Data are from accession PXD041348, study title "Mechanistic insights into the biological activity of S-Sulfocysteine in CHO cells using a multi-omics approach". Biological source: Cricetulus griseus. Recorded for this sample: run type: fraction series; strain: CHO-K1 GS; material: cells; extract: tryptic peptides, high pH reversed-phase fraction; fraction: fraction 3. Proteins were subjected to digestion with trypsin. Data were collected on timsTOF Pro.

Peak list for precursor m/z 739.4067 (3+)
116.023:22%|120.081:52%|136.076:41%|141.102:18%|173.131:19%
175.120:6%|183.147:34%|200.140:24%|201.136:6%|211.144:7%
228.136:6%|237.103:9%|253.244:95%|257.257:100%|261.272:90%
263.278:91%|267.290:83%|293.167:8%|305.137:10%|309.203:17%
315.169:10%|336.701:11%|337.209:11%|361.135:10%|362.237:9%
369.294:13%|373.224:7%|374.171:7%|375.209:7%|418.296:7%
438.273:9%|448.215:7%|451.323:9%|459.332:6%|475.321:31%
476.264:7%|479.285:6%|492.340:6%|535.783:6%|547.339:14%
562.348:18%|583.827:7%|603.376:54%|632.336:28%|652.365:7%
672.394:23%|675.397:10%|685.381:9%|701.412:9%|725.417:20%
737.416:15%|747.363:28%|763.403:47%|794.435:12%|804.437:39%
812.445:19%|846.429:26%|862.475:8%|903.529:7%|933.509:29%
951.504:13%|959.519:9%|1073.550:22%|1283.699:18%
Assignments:
ion	m/z
y1 +R	175.120
y4 +GSE	448.215
y6 +LA	632.336
y7 +D	747.363
y8 +V	846.429
y9 +L	959.519
y10 +N	1073.550
y12 +PL	1283.699
b1 +[+304.2071]-G	362.237
b2 +L	475.321
b3 +Q	603.376
b4 +C[+57.0215]	763.403
b5 +V	862.475
b6 +A	933.509
y3-NH3	374.171
int(PLNL)	438.273
int(PLNLVD)	652.365
Best match: [+304.2071]-GLQC[+57.0215]VAPLNLVDLAGSER - 99%
Modifications: a TMTpro tag on the N-terminus and carbamidomethylation on C4 | Theoretical neutral mass: 2215.1955 Da | Error: +1.2 ppm | Bonds covered: 13 of 17 | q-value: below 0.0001 | Order not shown by the fragments: P7-L8, L13-A14, G15-E17